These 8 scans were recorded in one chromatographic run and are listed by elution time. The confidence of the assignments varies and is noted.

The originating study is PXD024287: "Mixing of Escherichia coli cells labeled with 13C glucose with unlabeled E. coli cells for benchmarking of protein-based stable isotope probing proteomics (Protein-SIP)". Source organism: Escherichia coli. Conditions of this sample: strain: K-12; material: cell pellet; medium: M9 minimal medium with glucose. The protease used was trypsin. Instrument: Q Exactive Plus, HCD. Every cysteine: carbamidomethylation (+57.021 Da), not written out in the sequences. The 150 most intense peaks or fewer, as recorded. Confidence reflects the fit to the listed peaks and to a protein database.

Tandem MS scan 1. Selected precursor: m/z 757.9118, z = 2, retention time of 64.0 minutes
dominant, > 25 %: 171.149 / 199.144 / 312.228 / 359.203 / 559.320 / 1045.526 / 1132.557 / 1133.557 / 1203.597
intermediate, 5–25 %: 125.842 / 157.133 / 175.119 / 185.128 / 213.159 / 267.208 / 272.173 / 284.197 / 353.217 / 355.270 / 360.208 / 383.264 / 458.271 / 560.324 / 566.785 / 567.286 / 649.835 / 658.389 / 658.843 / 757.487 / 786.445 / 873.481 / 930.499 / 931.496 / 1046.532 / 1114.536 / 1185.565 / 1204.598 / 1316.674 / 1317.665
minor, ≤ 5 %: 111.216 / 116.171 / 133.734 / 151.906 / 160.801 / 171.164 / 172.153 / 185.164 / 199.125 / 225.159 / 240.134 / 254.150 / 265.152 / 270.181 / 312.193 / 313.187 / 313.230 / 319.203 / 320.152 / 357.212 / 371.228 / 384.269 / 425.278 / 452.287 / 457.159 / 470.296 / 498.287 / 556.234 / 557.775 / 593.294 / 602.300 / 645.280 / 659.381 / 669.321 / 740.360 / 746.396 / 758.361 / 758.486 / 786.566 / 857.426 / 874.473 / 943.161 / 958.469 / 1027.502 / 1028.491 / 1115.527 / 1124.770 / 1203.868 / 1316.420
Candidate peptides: unknown

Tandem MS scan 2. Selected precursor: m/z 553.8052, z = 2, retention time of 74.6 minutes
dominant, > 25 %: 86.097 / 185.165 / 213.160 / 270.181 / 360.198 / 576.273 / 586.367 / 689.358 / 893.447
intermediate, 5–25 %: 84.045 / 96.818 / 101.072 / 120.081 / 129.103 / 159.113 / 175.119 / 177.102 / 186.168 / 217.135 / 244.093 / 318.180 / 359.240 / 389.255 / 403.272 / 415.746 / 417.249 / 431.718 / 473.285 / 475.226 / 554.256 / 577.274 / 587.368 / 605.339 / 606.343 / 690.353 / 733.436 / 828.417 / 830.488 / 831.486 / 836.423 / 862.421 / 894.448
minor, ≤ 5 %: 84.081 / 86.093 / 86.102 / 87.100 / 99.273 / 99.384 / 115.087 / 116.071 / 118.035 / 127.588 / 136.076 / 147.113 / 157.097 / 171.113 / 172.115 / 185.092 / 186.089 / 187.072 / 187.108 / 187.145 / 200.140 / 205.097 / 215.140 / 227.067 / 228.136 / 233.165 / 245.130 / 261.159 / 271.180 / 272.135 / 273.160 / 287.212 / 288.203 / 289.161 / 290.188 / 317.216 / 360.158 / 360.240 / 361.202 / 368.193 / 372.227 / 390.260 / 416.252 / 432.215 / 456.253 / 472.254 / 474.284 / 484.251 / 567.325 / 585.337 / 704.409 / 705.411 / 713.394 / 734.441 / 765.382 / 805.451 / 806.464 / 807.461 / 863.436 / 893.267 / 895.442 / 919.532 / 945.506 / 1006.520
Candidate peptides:
1. VLGFITDAGGR picked at isotope +1 - 0.90
Elemental formula: C49H80N14O15 | Explained intensity: 65% | Backbone bonds with an ion: 8 of 10 | Stretches of unproven order: V1-L2
Identified fragments: 175.119 y1, 289.161 y3, 360.198 y4, 475.226 y5, 576.273 y6, 689.358 y7, 836.423 y8, 893.447 y9, 213.160 b2, 270.181 b3, 417.249 b4, 272.135 y3-17, 185.165 a2, 389.255 a4, 171.113 int. LG, 177.102 int. GF-28, 186.089 int. AGG, 187.072 int. DA, 187.145 int. IT-28, 205.097 int. GF, 215.140 int. IT, 233.165 int. FI-28, 244.093 int. DAG, 261.159 int. FI, 318.180 int. LGF, 86.097 L/I immonium, 120.081 F immonium, 87.100 L/I immonium iso1, 186.168 a2 iso1, 361.202 y4 iso1, 390.260 a4 iso1, 577.274 y6 iso1, 894.448 y9 iso1

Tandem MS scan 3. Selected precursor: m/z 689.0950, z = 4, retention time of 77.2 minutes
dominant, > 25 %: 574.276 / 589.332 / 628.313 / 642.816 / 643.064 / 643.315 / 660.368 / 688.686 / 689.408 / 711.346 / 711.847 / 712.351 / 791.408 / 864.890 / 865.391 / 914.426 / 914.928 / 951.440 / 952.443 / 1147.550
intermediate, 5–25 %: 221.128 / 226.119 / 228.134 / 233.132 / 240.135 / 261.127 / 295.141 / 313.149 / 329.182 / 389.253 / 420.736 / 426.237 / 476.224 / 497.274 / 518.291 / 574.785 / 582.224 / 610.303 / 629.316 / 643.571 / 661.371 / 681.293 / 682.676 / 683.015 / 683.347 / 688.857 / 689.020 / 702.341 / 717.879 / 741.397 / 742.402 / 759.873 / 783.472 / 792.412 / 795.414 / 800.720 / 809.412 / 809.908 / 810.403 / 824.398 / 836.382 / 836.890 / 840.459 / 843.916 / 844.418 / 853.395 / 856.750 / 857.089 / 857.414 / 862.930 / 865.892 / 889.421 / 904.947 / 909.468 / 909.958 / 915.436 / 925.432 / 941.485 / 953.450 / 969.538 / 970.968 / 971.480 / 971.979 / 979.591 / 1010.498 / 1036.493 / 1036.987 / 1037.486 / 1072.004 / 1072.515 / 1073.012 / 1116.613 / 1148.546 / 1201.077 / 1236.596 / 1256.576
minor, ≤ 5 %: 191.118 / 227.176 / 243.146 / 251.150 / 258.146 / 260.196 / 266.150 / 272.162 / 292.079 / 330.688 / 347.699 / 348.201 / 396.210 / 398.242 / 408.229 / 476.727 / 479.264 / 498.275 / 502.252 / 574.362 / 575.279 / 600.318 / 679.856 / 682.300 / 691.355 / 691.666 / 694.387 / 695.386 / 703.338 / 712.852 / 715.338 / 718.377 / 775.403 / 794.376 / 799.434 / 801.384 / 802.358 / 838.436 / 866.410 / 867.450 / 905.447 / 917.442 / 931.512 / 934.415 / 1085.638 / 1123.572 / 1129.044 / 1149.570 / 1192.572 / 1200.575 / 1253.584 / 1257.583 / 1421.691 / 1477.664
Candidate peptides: no reliable match

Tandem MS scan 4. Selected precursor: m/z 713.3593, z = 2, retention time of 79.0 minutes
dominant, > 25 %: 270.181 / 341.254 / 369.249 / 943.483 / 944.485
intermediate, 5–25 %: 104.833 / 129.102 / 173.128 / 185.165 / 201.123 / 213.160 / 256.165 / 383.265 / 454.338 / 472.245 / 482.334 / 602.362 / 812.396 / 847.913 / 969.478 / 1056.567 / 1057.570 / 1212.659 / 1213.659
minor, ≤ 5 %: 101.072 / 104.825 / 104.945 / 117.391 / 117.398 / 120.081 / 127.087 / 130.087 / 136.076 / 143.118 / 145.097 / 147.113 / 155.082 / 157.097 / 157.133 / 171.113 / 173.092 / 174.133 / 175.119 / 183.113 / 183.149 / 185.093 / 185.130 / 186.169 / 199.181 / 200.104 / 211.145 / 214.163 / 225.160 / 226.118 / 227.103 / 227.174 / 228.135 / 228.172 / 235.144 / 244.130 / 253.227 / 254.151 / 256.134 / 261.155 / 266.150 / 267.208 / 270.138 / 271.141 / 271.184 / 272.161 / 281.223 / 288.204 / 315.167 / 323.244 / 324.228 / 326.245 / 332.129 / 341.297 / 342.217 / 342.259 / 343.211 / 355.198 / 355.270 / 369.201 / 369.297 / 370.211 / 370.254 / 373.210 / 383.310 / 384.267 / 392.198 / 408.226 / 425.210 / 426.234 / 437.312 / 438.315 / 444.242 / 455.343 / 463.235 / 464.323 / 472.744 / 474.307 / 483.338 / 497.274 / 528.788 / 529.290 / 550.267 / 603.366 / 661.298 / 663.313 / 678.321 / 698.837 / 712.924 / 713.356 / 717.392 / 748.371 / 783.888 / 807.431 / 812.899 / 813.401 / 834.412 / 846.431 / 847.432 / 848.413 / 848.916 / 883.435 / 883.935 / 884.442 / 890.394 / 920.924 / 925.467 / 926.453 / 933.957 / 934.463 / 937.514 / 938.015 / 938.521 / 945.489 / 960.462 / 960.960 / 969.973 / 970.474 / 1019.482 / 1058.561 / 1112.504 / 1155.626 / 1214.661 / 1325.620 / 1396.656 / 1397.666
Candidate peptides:
1. LSAIDNEIHNSGR - 0.25
Identified fragments: 175.119 y1, 812.396 y7, 201.123 b2, 272.161 b3, 183.113 b2-18, 254.151 b3-18, 173.128 a2, 713.356 precursor^2, 174.133 a2 iso1, 813.401 y7 iso1
Probably co-isolated: LVGVIPEDQSVLR/2 at m/z 712.91, with 213.160 b2, 270.181 b3, 288.204 y2, 369.249 b4, 474.307 y4, 482.334 b5, 602.362 y5, 717.392 y6, 846.431 y7, 943.483 y8, 1056.567 y9, 1212.659 y11

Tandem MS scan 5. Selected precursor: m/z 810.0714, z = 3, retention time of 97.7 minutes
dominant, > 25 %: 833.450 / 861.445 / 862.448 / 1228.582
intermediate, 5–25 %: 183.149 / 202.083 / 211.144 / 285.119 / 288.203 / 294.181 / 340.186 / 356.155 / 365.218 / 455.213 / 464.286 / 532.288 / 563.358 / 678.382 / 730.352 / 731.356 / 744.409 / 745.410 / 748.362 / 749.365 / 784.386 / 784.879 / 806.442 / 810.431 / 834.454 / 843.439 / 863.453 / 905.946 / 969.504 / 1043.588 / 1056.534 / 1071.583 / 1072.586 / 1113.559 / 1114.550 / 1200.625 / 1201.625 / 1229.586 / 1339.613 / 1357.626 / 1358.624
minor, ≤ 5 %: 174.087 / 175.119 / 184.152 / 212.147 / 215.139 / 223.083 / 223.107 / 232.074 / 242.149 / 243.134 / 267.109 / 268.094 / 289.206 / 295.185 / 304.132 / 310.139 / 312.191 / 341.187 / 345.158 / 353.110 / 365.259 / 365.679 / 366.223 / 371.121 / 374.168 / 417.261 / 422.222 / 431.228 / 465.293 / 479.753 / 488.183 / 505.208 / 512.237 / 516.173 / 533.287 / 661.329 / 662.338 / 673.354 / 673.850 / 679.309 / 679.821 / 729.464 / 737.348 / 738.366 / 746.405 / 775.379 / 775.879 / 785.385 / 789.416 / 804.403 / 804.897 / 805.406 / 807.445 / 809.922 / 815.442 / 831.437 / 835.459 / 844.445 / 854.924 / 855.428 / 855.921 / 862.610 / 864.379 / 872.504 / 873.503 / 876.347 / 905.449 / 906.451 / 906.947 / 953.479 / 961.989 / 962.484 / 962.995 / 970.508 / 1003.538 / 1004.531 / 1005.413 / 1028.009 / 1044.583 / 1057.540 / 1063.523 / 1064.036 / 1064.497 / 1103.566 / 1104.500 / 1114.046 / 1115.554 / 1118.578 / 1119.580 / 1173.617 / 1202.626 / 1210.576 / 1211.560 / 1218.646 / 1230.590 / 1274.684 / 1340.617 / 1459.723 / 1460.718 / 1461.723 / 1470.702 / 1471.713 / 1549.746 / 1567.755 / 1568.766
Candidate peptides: no reliable match

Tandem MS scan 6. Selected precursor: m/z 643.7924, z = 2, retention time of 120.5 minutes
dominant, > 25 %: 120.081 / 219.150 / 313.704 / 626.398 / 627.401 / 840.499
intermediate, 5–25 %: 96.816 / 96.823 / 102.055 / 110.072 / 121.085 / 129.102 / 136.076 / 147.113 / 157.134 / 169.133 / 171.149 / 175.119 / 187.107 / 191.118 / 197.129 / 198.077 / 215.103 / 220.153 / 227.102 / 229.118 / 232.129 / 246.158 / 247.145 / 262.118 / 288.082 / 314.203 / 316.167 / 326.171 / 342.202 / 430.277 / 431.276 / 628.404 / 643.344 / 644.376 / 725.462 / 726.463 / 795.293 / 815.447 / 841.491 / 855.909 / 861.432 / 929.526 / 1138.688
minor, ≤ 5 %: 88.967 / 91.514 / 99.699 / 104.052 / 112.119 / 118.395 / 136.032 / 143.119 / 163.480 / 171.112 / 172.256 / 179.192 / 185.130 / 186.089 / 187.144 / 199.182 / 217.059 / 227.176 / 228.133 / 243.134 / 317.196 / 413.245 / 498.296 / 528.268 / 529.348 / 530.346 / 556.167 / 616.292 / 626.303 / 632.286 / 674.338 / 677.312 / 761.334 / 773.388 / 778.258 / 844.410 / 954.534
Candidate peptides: none found
Seems to contain ions of: FVSEDVLALLDVPVLAAR/3 at m/z 643.04, with 175.119 y1, 246.158 y2, 247.145 b2, 317.196 y3, 430.277 y4, 529.348 y5, 626.398 y6, 677.312 b6, 725.462 y7, 840.499 y8, 861.432 b8

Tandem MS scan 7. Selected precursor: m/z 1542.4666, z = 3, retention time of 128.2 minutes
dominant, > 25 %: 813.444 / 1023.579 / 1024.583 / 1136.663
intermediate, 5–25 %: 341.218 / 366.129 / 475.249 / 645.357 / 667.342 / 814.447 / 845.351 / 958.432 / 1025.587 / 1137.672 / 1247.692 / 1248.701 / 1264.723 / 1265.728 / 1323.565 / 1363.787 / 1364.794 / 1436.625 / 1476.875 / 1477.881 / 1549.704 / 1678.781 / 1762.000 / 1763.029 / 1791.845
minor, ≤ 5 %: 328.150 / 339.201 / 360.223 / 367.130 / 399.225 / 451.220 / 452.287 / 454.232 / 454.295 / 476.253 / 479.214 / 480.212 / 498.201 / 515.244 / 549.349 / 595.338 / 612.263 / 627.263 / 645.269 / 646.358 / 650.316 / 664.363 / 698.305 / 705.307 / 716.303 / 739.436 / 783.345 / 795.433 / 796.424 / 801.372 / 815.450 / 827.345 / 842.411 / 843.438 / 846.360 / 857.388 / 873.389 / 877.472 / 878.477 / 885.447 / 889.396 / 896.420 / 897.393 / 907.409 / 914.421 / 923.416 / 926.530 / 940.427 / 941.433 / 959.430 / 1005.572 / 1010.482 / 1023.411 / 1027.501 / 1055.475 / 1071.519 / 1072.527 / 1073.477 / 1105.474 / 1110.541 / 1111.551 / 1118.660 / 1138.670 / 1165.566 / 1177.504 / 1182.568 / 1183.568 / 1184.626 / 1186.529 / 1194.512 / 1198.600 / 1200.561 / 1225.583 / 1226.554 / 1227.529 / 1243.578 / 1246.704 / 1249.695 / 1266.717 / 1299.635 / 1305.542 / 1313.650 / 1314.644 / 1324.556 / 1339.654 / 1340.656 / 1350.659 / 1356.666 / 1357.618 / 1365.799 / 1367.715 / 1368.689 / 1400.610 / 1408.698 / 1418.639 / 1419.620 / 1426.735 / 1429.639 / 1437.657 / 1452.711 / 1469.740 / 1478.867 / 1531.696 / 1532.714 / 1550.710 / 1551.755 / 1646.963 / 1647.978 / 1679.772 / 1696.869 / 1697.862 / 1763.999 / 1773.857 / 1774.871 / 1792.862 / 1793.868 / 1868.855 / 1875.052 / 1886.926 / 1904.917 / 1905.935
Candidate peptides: no confident match

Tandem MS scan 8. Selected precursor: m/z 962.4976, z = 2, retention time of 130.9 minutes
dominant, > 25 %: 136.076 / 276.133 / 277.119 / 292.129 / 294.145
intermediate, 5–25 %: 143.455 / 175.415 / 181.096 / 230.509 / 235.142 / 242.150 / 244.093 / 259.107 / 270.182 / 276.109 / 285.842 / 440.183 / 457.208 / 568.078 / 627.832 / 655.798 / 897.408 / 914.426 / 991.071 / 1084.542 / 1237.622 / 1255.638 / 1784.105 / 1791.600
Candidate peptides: none found